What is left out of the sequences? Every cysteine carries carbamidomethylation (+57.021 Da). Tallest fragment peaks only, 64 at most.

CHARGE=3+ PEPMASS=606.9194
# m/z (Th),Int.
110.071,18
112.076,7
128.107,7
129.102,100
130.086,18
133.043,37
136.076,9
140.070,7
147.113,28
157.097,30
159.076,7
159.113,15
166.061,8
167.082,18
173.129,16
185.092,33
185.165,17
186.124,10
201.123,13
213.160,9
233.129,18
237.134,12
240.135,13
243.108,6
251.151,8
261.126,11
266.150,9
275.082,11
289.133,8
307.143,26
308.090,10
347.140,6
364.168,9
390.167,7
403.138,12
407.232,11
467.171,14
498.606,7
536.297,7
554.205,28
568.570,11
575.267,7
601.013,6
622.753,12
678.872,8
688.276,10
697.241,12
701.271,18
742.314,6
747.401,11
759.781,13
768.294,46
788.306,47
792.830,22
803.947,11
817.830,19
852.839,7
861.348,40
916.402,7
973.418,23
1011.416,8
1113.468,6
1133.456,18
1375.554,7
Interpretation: PSVCNQCGKSFSCCK, very high
Modified residues: only the fixed ones
Formula: C71H115N23O25S4
Calculated mass: 1817.7317 Da
Mass error: +2.5 ppm
Backbone bonds with an ion: 13 of 14
Precursor neutral mass: 1817.736 Da
Identified fragments:
- y1-18, 129.102
- y1-17, 130.086
- Imm-C(cam), 133.043
- y1, 147.113
- a2, 157.097
- b2-18, 167.082
- b2, 185.092
- internal GK, 186.124
- internal NQ, 243.108
- b3-18, 266.150
- internal CN, 275.082
- y2-18, 289.133
- y2, 307.143
- internal SVC, 347.140
- internal CNQ, 403.138
- y3, 467.171
- y4, 554.205
- y10-17^2, 622.753
- y11^2, 688.276
- y5, 701.271
- y12-17^2, 759.781
- y12^2, 768.294
- y6, 788.306
- y13^2, 817.830
- y14-17^2, 852.839
- y14^2, 861.348
- y7, 916.402
- y8, 973.418
- y9, 1133.456
- y11, 1375.554

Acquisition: Sample details: run type: standard. The experiment used HCD for fragmentation. These are synthetic peptides, not a digest.